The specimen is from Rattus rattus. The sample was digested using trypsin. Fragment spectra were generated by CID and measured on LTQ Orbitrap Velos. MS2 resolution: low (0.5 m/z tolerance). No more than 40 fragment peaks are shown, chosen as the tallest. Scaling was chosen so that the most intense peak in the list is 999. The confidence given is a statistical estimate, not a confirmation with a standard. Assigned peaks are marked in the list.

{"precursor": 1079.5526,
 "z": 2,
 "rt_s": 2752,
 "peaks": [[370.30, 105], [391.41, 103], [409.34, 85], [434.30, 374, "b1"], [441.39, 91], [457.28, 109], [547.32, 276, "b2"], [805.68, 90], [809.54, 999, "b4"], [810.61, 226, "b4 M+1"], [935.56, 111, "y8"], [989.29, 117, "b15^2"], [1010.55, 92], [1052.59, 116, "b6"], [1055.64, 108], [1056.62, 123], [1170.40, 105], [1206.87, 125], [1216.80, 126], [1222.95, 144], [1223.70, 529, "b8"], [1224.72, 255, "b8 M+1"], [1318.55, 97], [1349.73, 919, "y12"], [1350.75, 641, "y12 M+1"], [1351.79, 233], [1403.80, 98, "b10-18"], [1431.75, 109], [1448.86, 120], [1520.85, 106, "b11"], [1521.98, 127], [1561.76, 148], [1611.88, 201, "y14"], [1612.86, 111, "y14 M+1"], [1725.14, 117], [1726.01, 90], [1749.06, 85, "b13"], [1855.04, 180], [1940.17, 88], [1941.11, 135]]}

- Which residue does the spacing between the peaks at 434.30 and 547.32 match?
  They sit 113.02 apart, and that matches leucine or isoleucine (L/I) (residue mass 113.08).

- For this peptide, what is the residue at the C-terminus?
  Y, tyrosine.

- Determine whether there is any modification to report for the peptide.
  Yes. Present: an iTRAQ 8-plex tag on the N-terminus.

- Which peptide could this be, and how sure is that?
  (+304.21)-EIFDSRGNPTVEVDLY (0.99)

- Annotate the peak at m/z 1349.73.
  The peak at m/z 1349.73 is y12: the last 12 residues (SRGNPTVEVDLY), charge 1+.

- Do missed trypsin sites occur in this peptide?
  1, on the C-terminal side of R6.